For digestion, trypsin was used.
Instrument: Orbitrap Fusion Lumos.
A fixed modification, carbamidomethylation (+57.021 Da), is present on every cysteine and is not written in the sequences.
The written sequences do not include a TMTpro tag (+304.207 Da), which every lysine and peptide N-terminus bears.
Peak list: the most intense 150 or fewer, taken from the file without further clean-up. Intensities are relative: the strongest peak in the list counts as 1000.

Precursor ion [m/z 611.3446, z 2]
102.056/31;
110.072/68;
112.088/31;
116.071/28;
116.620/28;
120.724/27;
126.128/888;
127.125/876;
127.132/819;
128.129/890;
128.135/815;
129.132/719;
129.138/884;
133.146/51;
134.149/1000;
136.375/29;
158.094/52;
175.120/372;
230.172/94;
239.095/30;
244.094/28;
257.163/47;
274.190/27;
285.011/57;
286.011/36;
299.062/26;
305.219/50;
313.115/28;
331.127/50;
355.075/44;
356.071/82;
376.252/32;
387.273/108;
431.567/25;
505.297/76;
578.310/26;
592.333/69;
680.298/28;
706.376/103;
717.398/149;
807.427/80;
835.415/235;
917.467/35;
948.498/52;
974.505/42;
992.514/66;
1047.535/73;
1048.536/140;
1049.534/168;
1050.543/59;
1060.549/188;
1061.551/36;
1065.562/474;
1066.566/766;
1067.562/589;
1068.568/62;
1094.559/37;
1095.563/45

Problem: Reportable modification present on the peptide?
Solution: No, there is none to report.

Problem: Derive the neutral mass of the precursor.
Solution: 1220.675 Da, found by subtracting 1.00728 from the m/z and multiplying the difference by 2.

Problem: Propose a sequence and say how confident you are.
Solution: AESNELVR (confident, 99%)

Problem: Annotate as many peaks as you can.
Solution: immonium E at 102.06; immonium R-17 at 112.09; reporter ion at 126.13; reporter ion at 127.13; reporter ion at 127.13; reporter ion at 128.13; reporter ion at 128.14; reporter ion at 129.13; reporter ion at 129.14; reporter ion at 133.15; reporter ion at 134.15; y1-17 at 158.09; y1 at 175.12; y2-17 at 257.16; y2 at 274.19; ESN-18 internal at 313.12; ESN internal at 331.13; b1 at 376.25; y3 at 387.27; b2 at 505.30; b3 at 592.33; b4 at 706.38; y6 at 717.40; a5 at 807.43; b5 at 835.42; b6 at 948.50

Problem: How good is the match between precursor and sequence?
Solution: The computed m/z is 611.3416; the error is therefore +5.0 ppm.

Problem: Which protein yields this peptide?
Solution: Transmembrane prolyl 4-hydroxylase (P4htm, Q8BG58), residues 267 to 274.

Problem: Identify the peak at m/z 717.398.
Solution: The ion observed at m/z 717.398 is y6. It represents the last 6 residues (SNELVR), charge 1+.

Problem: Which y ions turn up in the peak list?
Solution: y1, y2, y3 and y6.